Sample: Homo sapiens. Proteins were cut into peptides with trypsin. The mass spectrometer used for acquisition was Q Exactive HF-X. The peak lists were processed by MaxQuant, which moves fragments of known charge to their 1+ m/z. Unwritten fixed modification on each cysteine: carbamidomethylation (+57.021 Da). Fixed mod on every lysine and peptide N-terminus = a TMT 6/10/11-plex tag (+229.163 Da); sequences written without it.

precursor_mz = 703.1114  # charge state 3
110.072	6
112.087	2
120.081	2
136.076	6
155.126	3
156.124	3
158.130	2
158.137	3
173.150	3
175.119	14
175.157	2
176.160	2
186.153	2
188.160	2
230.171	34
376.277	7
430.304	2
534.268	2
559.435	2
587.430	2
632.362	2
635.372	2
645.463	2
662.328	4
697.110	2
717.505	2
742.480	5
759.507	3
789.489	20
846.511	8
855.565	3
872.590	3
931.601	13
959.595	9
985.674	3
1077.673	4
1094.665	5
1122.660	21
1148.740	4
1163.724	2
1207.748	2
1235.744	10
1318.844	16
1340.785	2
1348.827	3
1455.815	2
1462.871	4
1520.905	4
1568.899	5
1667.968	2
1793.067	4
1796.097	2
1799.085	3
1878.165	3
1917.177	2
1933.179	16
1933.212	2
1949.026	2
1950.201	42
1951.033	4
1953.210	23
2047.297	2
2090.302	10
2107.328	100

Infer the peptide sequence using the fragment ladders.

Neutral mass 2106.312 Da (precursor m/z 703.1114, 3+).

The y-ion series, read from the C-terminus, with a start of 19.018 (water plus a proton):
y1 175.119: +156.101 = R
y3 645.463: +470.344 = a gap, perhaps K(+229.16) + L/I
y4 759.507: +114.044 = N
y5 872.590: +113.083 = L/I
y6 985.674: +113.084 = L/I
y7 1148.740: +163.066 = Y
y9 1318.844: +170.104 = a gap, perhaps A + V, or G + L/I
y11 1520.905: +202.061 = a gap, perhaps A + M, or D + S
Intact peptide (MH+) less the final y ion: 586.41 = K(+229.16) with the terminal +229.16

Take a proton (1.007) as the start and read the b series from the N-terminus:
b1 587.430: +586.423 = K(+229.16) with the terminal +229.16
b3 789.489: +202.059 = a gap, perhaps A + M, or D + S
b4 846.511: +57.022 = G
b5 959.595: +113.084 = L/I
b6 1122.660: +163.065 = Y
b7 1235.744: +113.084 = L/I
b8 1348.827: +113.083 = L/I
b9 1462.871: +114.044 = N
b11 1933.212: +470.341 = a gap, perhaps K(+229.16) + L/I
MH+ minus water minus the last b ion: 156.10 = R

From these steps alone: K<202.059>GLYLLN<470.341>R. L = Leu or Ile.

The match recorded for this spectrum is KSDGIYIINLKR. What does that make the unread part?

SD accounts for the 202.059 gap (calc. 202.059).
LK[+229.1629] accounts for the 470.341 gap (calc. 470.342).
The peptide's calculated mass is 2106.313 Da.

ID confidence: 99%
What each peak is: y1 at 175.119, y3 at 645.463, y4 at 759.507, y5 at 872.590, y6 at 985.674, y7 at 1148.740, y9 at 1318.844, y11 at 1520.905, b1 at 587.430, b3 at 789.489, b4 at 846.511, b5 at 959.595, b6 at 1122.660, b7 at 1235.744, b8 at 1348.827, b9 at 1462.871, b11 at 1933.212, y4-NH3 at 742.480, y5-NH3 at 855.565, a1 at 559.435, a5 at 931.601, a6 at 1094.665, a7 at 1207.748, precursor-H2O(3+) at 697.110, precursor at 2107.328, imm. R-NH3 at 112.087, imm. Y at 136.076, tag ion at 230.171